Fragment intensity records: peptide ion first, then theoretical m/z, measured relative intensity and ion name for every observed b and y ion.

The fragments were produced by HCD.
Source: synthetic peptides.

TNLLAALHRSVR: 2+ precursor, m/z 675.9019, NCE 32
175.119 78 y1
216.098 100 b2
274.187 7 y2
329.182 76 b3
361.219 17 y3
419.754 6 y7^2+
442.266 14 b4
455.272 10 y8^2+
511.815 21 y9^2+
513.303 10 b5
517.320 5 y4
539.312 6 b10^2+
568.357 14 y10^2+
584.340 8 b6
625.378 17 y11^2+
654.379 82 y5
767.464 7 y6
838.501 19 y7
909.538 23 y8
990.584 6 b9
1022.622 18 y9
1077.616 6 b10
1176.685 24 b11

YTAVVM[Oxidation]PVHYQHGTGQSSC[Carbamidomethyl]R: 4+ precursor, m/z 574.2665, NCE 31
175.119 2 y1
265.118 14 b2
335.150 1 y2
422.182 2 y3
495.215 6 y9^2+
509.214 7 y4
538.579 10 y14^3+
587.591 17 y15^3+
620.614 16 y16^3+
637.272 2 y5
640.775 7 y11^2+
653.637 6 y17^3+
653.972 4 b18^3+
677.316 9 y18^3+
694.294 9 y6
709.305 29 y12^2+
758.839 5 y13^2+
795.341 5 y7
807.366 100 y14^2+
852.363 20 y8
880.883 26 y15^2+
930.417 21 y16^2+
979.952 1 y17^2+
980.455 5 b18^2+
989.422 10 y9
1117.480 7 y10
1280.544 6 y11
1417.603 1 y12

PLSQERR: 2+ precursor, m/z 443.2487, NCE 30
175.119 100 y1
211.144 40 b2
298.176 8 b3
331.220 61 y2
338.180 19 y5^2+
394.722 26 y6^2+
426.235 18 b4
555.277 30 b5
675.353 44 y5
711.378 25 b6
788.437 16 y6

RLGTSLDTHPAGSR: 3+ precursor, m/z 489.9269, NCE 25
244.135 17 y5^2+
312.664 4 y6^2+
363.188 42 y7^2+
487.262 100 y5
491.259 33 b9^2+
743.405 38 b7
844.452 21 b8
981.511 4 b9

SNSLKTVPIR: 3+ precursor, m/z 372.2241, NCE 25
175.119 11 y1
193.132 27 y3^2+
202.082 11 b2
288.203 9 y2
289.114 3 b3
357.237 7 y6^2+
385.256 100 y3
402.198 1 b4
413.779 1 y7^2+
457.295 17 y8^2+
484.324 6 y4
514.317 8 y9^2+
530.293 4 b5
585.372 13 y5
631.341 15 b6
713.467 4 y6
730.409 2 b7

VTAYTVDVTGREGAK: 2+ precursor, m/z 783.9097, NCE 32
147.113 12 y1
201.123 19 b2
218.150 2 y2
272.160 16 b3
275.171 4 y3
404.214 3 y4
435.224 12 b4
516.278 8 y10^2+
536.271 5 b5
566.801 14 y11^2+
617.337 28 y6
648.333 35 y12^2+
675.338 3 b13^2+
683.852 38 y13^2+
718.384 47 y7
734.376 36 y14^2+
750.367 5 b7
817.453 50 y8
932.480 100 y9
1031.548 81 y10
1132.596 99 y11
1292.648 4 b12
1295.659 24 y12
1366.696 23 y13
1420.707 9 b14

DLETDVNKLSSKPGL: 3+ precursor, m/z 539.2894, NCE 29
132.102 2 y1
229.118 30 b2
286.176 35 y3
358.161 6 b3
414.271 3 y4
415.261 2 y8^2+
459.209 1 b4
472.282 6 y9^2+
501.303 6 y5
521.816 8 y10^2+
558.283 1 b10^2+
579.330 13 y11^2+
588.335 21 y6
629.854 58 y12^2+
694.375 100 y13^2+
701.419 12 y7
829.514 3 y8
943.557 4 y9

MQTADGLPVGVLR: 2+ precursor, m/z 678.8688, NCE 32
175.119 7 y1
260.106 49 b2
288.203 8 y2
320.711 2 y6^2+
361.154 16 b3
387.271 2 y3
444.293 9 y4
543.361 2 y5
547.218 2 b5
640.414 100 y6
717.324 2 b7
753.498 8 y7
810.520 51 y8
925.547 41 y9
996.584 36 y10
1097.631 81 y11
1225.690 2 y12

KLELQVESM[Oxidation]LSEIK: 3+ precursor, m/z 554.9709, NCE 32
147.113 34 y1
242.186 12 b2
260.197 45 y2
295.181 2 y5^2+
306.689 24 b5^2+
356.224 7 b6^2+
368.699 5 y6^2+
371.229 30 b3
389.239 11 y3
412.215 9 y7^2+
420.745 2 b7^2+
464.261 4 b8^2+
476.271 72 y4
484.313 50 b4
526.271 2 y9^2+
589.356 73 y5
612.372 100 b5
637.837 1 b11^2+
711.440 64 b6
736.391 25 y6
823.423 86 y7
840.483 20 b7
927.515 7 b8
952.466 35 y8
1051.534 11 y9
1074.550 6 b9

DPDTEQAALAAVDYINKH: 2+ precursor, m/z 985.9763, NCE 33
156.077 100 y1
213.087 42 b2
284.172 17 y2
328.114 53 b3
398.215 47 y3
429.162 43 b4
511.299 20 y4
558.204 38 b5
674.362 46 y5
686.263 39 b6
757.300 52 b7
789.389 34 y6
828.337 53 b8
888.457 25 y7
928.463 10 y17^2+
941.421 20 b9
959.495 47 y8
1012.458 15 b10
1030.532 63 y9
1083.495 8 b11
1143.616 46 y10
1214.653 51 y11
1285.690 36 y12
1413.749 10 y13
1542.791 6 y14